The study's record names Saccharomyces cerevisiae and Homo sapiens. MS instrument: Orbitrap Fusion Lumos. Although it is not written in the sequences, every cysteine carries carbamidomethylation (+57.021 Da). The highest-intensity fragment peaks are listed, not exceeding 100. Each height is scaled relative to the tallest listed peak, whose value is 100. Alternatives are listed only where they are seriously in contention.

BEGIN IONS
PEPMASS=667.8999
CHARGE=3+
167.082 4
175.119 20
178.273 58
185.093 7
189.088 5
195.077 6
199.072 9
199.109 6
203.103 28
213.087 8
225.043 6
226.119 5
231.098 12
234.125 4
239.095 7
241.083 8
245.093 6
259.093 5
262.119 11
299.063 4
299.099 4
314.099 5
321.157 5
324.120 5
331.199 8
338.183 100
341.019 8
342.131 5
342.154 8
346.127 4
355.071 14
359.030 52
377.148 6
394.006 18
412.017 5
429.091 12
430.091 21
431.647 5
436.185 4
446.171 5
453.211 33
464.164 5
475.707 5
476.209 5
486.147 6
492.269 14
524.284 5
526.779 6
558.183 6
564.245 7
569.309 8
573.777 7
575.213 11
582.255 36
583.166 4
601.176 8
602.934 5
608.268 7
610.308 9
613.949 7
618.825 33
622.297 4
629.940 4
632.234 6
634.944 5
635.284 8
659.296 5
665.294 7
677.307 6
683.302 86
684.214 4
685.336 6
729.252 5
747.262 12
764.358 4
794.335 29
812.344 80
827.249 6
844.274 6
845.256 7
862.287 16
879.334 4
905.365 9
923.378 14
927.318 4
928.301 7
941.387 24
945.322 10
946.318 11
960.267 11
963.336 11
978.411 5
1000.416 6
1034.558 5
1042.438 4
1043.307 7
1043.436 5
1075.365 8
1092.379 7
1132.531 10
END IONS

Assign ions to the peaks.
175.119: y1 +R, 338.183: y2 +Y, 453.211: y3 +D, 582.255: y4 +E, 683.302: y5 +T, 342.154: y5^2, 812.344: y6 +E, 941.387: y7 +E, 1042.438: y8 +T, 262.119: b2 +FN, 377.148: b3 +D, 960.267: b8, 321.157: y2-NH3, 436.185: y3-NH3, 564.245: y4-H2O, 665.294: y5-H2O, 794.335: y6-H2O, 923.378: y7-H2O, 245.093: b2-NH3, 446.171: b4-H3PO4, 575.213: b5-H3PO4, 632.234: b6-H3PO4, 747.262: b7-H3PO4, 862.287: b8-H3PO4, 963.336: b9-H3PO4, 1043.307: b9-H2O, 1092.379: b10-H3PO4, 234.125: a2, 203.103: int TE-CO, 213.087: int TE-H2O, 231.098: int TE, 241.083: int EE-H2O, 259.093: int EE, 346.127: int DTE, 1043.436: y8+i

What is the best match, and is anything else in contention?
FNDS[Phospho]EGDDTEETEDYR
Certainty: 0.99

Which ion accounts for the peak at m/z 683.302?
Ion y5 is the peak at m/z 683.302: the last 5 residues (TEDYR), charge 1+.

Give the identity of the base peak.
That's y2 at m/z 338.183, in other words the last 2 residues (YR), charge 1+.